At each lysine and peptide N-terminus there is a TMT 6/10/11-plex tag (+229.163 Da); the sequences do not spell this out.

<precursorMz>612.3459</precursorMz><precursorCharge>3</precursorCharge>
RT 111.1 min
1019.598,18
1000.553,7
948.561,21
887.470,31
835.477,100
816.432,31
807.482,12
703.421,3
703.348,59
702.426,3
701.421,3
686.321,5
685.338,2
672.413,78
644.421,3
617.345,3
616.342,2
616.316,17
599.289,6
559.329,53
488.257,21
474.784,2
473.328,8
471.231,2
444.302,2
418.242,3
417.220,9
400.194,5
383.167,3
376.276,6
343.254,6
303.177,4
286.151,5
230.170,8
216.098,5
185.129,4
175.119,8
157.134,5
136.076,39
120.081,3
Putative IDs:
1. LTDLYLALSQANQR [99%]
From protein: Rab3 GTPase-activating protein non-catalytic subunit (Rab3-GAP, Q9VKB9)
Stretches of unproven order: none
Peak annotations:
835.477: b5
672.413: b4
703.348: y6
559.329: b3
136.076: imm(Y)
816.432: y7
887.470: y8
948.561: b6
488.257: y4
1019.598: b7
616.316: y5
807.482: a5
417.220: y3
175.119: y1
230.170: tag ion
1000.553: y9
343.254: b1
599.289: y5-NH3
686.321: y6-NH3
157.134: LA-CO internal
286.151: y2-NH3
400.194: y3-NH3
216.098: SQ internal
303.177: y2
185.129: LA internal
644.421: a4
471.231: y4-NH3
444.302: b2
685.338: y6-H2O

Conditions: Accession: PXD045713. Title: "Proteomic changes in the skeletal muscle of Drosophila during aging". Taxonomy: Drosophila melanogaster. Experimental condition: run type: fraction series; strain: w1118; material: thorax (skeletal muscle), male; mixed conditions: age 1 week and 8 weeks; fraction: 15. Protease for the digest: trypsin. Fragment spectra were generated by HCD and measured on Orbitrap Fusion.